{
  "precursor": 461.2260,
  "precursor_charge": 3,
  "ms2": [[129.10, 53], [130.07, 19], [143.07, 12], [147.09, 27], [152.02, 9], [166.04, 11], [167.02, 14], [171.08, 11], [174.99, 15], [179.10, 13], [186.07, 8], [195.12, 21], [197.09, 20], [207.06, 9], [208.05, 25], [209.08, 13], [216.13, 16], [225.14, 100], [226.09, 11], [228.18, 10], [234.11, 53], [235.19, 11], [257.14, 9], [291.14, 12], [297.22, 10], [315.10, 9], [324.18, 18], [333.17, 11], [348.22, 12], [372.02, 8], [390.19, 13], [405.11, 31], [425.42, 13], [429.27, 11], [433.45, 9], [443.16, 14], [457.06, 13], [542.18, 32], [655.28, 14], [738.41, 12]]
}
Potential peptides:
#1 SHVAGQM(ox)LHGGGSK (99%)
Mods: oxidation on M7 | Molecular formula: C56H92N20O19S | Precursor error: -0.5 ppm | Backbone bonds with an ion: 9 of 13 | Taxon: Rattus norvegicus | Precursor neutral mass: 1380.656 Da | Order not shown by the fragments: S1-H2, A4-M7
Marked peaks: 129.10 y1-18; 147.09 y1; 197.09 a2; 207.06 b2-18; 216.13 y2-18; 225.14 b2; 234.11 y2; 291.14 y3; 324.18 b3; 348.22 y4; 405.11 y5; 542.18 y6; 655.28 y7

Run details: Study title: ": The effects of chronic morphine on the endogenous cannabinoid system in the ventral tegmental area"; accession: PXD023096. Sample: Rattus norvegicus. The mass spectrometer was Orbitrap Fusion Lumos. MS2 resolution: low (0.5 m/z tolerance).